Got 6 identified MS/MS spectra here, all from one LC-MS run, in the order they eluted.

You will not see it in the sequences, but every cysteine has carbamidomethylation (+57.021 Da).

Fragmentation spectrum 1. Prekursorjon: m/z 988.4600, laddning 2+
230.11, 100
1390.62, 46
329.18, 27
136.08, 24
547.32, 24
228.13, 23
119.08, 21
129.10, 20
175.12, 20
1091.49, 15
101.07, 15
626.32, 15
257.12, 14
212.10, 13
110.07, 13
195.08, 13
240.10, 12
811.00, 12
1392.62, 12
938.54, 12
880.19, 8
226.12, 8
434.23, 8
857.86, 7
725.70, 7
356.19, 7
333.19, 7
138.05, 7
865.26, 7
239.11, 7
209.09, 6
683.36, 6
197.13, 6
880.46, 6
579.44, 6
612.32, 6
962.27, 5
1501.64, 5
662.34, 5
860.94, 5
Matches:
#1 TQVQQPSDENWDLTGTR isolated at M+1 (prob. 0.85)
Cleavages seen: 9 of 16 | Source protein: Lysine-specific demethylase 6B (KDM6B, O15054)
Peaks accounted for: immonium Q (101.07), y1 (175.12), b2-H2O (212.10), int QP (226.12), int QV (228.13), b2 (230.11), int QQ (257.12), b3 (329.18), y3 (333.19), int QVQ (356.19), y4 (434.23), y5 (547.32), y6 (662.34), y9 (1091.49), y12 (1390.62), y13-NH3 (1501.64)

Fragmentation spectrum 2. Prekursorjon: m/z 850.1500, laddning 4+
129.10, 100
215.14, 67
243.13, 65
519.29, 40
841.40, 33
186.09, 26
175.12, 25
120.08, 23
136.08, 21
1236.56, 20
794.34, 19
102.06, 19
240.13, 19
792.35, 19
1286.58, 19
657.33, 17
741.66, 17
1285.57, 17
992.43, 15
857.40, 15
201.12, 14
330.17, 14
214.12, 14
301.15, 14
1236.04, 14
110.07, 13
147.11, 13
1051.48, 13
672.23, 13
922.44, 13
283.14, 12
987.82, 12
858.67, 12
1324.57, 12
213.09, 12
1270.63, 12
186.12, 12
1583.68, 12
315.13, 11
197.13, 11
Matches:
#1 IEANVNSVVTEEKDDAVTSAGSEEKCDGSLSR isolated at M+1 (prob. 0.90)
Cleavages seen: 11 of 31 | Source protein: Biorientation of chromosomes in cell division protein 1-like 1 (BOD1L1, Q8NFC6)
Peaks accounted for: immonium E (102.06), y1 (175.12), int AN (186.09), int NV-CO (186.12), int VT (201.12), int NV (214.12), a2 (215.14), b2 (243.13), int VNS-H2O (283.14), int VNS (301.15), int EAN (315.13), int VTE (330.17), y5 (519.29), y15^2+ (792.35), y7 (794.34), y24^3+ (857.40), y8 (922.44), y19^2+ (992.43), y9 (1051.48), y23^2+ (1236.04), y24^2+ (1285.57), y12 (1324.57), y15 (1583.68)

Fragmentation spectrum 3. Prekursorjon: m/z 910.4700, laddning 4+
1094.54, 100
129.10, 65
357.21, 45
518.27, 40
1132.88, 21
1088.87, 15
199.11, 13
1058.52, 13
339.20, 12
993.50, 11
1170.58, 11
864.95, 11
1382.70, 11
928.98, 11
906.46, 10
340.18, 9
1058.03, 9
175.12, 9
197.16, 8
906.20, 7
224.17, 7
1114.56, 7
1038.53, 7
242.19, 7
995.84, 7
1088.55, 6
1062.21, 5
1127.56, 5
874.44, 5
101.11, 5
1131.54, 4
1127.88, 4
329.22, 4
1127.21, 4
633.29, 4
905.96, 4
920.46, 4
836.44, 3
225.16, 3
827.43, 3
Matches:
#1 KLDPAQSASRENLLEEQGSIALRQEQIDNQTR isolated at M+1 (prob. 0.85)
Cleavages seen: 17 of 31 | Source protein: Spectrin alpha chain, non-erythrocytic 1 (SPTAN1, Q13813)
Peaks accounted for: a1 (101.11), y1 (175.12), b2-H2O (224.17), b2-NH3 (225.16), b2 (242.19), a3 (329.22), b3-H2O (339.20), b3-NH3 (340.18), b3 (357.21), y4 (518.27), y5 (633.29), y14-H2O^2+ (827.43), y14^2+ (836.44), y15^2+ (864.95), y7 (874.44), parent-NH3^4+ (905.96), parent-NH3^4+ iso1 (906.20), parent-NH3^4+ iso2 (906.46), y16-NH3^2+ (920.46), y16^2+ (928.98), y17^2+ (993.50), y26^3+ (995.84), y27^3+ (1038.53), y18^2+ (1058.03), y18^2+ iso1 (1058.52), y28^3+ (1062.21), y29^3+ (1094.54), y19^2+ (1114.56), y9 (1131.54), y30^3+ (1132.88), y31^3+ (1170.58), b25^2+ (1382.70)

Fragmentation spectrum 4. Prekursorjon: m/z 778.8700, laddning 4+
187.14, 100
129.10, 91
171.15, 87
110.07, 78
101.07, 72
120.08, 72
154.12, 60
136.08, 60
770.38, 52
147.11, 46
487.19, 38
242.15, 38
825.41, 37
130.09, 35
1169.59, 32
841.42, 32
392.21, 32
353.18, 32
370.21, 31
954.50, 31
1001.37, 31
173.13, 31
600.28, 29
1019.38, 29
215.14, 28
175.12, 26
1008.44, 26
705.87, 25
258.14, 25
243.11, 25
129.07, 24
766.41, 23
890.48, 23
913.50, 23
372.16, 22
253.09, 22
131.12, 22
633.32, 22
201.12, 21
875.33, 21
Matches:
#1 AYHDLCDGSANQLQQLQSQLAHQTEQK isolated at M+1 (prob. 0.90)
Cleavages seen: 13 of 26 | Source protein: Microtubule-actin cross-linking factor 1, isoforms 1/2/3/4/5 (MACF1, Q9UPN3)
Peaks accounted for: immonium Q (101.07), immonium H (110.07), y1-H2O (129.10), y1-NH3 (130.09), immonium Y (136.08), y1 (147.11), int QL (242.15), int NQ (243.11), int HD (253.09), y2-NH3 (258.14), int QLQ (370.21), b3 (372.16), b4 (487.19), b5 (600.28), y5 (633.32), y12^2+ (705.87), y6 (770.38), y14-NH3^2+ (825.41), y7 (841.42), b7 (875.33), y15^2+ (890.48), y8 (954.50), b9-H2O (1001.37), b9 (1019.38), y10 (1169.59)

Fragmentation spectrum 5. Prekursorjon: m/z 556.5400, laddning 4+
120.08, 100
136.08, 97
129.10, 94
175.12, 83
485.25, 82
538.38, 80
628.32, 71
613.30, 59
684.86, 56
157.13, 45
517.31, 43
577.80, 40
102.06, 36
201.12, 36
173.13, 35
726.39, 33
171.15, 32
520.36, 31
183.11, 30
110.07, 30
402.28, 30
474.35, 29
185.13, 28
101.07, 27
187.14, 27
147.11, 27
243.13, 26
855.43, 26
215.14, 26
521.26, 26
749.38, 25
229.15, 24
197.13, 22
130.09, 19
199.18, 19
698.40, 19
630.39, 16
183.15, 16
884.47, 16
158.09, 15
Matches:
#1 ARQEQLELTLGRVEDFYR (prob. 0.90)
Cleavages seen: 10 of 17 | Source protein: Microtubule-actin cross-linking factor 1, isoforms 1/2/3/4/5 (MACF1, Q9UPN3)
Peaks accounted for: immonium Q (101.07), immonium E (102.06), immonium F (120.08), immonium Y (136.08), y1-NH3 (158.09), y1 (175.12), int LT-CO (187.14), int LT-H2O (197.13), int LT (215.14), y3^2+ (243.13), b4 (485.25), y8^2+ (521.26), y9^2+ (577.80), b5 (613.30), y10^2+ (628.32), y11^2+ (684.86), b12^2+ (698.40), b6 (726.39), y12^2+ (749.38), b7 (855.43)

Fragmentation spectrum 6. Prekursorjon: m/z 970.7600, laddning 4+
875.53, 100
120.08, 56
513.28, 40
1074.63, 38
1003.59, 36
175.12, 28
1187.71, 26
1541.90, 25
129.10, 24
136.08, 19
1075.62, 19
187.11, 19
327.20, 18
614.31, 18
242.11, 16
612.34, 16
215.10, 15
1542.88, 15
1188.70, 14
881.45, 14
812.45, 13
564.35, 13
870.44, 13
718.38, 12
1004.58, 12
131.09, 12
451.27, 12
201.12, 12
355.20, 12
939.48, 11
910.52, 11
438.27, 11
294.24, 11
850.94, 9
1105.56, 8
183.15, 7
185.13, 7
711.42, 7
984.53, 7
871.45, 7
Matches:
#1 DVLKEEGVSFLINTFEGGGCGQPSGILAQPTLLYLR isolated at M+1 (prob. 0.85)
Cleavages seen: 9 of 35 | Source protein: DNA-dependent protein kinase catalytic subunit (PRKDC, P78527)
Peaks accounted for: immonium F (120.08), immonium Y (136.08), y1 (175.12), int LA (185.13), a2 (187.11), b2 (215.10), int PSG (242.11), int PSGI (355.20), y7^2+ (438.27), y3 (451.27), y4 (564.35), y7 (875.53), b9-H2O (939.48), y8 (1003.59), y9 (1074.63), y10 (1187.71), y14 (1541.90)

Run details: The sample was prepared from Homo sapiens. Recorded for this sample: material: peripheral blood mononuclear cells; treatment: untreated control; extract: nuclear proteins; method: Q Exactive LC-MS/MS. For digestion, trypsin was used. Which fragmentation method? HCD.